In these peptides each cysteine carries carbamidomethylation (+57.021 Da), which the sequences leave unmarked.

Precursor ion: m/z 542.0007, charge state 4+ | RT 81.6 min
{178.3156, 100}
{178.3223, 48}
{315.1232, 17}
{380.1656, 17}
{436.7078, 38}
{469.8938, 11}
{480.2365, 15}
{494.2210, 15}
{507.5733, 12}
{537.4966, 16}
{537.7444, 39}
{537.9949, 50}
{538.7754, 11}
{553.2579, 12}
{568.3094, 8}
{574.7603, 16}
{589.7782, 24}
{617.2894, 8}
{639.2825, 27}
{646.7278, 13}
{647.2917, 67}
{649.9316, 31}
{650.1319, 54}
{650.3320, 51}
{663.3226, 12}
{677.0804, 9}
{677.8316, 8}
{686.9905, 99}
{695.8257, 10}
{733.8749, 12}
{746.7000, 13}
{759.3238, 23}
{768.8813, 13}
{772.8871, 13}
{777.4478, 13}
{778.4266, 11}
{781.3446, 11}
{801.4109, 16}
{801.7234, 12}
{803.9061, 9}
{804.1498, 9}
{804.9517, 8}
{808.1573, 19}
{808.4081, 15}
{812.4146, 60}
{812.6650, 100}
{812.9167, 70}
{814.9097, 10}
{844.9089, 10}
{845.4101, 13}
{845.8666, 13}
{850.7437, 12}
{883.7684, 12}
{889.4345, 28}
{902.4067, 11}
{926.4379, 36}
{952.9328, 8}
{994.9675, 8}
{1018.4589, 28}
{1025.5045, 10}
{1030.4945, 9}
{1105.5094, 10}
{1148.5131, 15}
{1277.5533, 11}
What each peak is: 647.2917 y11²⁺; 537.9949 precursor-NH3⁴⁺ 13C; 537.7444 precursor-NH3⁴⁺; 436.7078 b7²⁺; 926.4379 z16²⁺; 889.4345 c7; 639.2825 c11²⁺; 589.7782 y10²⁺; 759.3238 b6; 315.1232 c2; 380.1656 b6²⁺; 537.4966 precursor-H2O⁴⁺; 574.7603 c10²⁺; 1148.5131 c10; 494.2210 b8²⁺; 845.8666 c14²⁺; 845.4101 z15²⁺ 13C; 507.5733 y13³⁺; 553.2579 z9²⁺; 902.4067 c15²⁺; 781.3446 c13²⁺; 1277.5533 c11; 695.8257 z12²⁺; 844.9089 z15²⁺; 1105.5094 z9; 994.9675 z17²⁺; 952.9328 c16²⁺
Sequence: CHYLANIDGSEFHELTMK (99%)
Formula: C94H141N25O30S2; Theoretical neutral mass: 2163.9718 Da; Mass error: +0.9 ppm; Intensity explained: 37%; Measured neutral mass: 2163.974 Da

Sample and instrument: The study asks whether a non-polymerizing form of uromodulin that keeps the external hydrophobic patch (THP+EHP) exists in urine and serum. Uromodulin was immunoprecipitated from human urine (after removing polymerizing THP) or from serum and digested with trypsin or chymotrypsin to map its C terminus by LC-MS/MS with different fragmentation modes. Experimental condition: organism: Homo sapiens; method: Orbitrap Fusion Lumos, trypsin digest, EThcD. Proteins were cut into peptides with trypsin. How were the ions fragmented? By EThcD.